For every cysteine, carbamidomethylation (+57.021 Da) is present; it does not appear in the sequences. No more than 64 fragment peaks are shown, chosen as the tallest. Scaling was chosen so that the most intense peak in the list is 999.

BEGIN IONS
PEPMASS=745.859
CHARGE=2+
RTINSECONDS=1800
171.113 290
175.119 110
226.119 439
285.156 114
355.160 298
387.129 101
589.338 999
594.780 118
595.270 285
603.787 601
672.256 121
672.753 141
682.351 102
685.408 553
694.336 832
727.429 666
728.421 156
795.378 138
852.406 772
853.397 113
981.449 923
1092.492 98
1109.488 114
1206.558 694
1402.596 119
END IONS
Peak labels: y1 +R (175.119); y5 (694.336); y6 +T (795.378); y7 +G (852.406); y8 +E (981.449); y10 +PQ (1206.558); y10++ (603.787); b2 +VA (171.113); b3 +N (285.156); y9-NH3 (1092.492); y10-H2O++ (594.780); y10-NH3++ (595.270); internal PQ (226.119); internal PQE (355.160)
Putative IDs: {"VANPQEGTPYCVR": "near certain, 99%"}
Bonds covered: 7 of 12; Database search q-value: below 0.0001; Source protein: NADPH-dependent 7-cyano-7-deazaguanine reductase (queF, Q57CV7); Position in protein: 31-43; Species: Brucella abortus; Residues whose order the peaks leave open: V1-A2, P4-Q5, P9-V12

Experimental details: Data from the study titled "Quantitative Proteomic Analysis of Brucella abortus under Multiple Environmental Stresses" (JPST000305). Taxonomy: Brucella abortus. Recorded for this sample: strain: 104-M; material: cells. Digestion of the proteins employed trypsin. What were the spectra measured on? Q Exactive.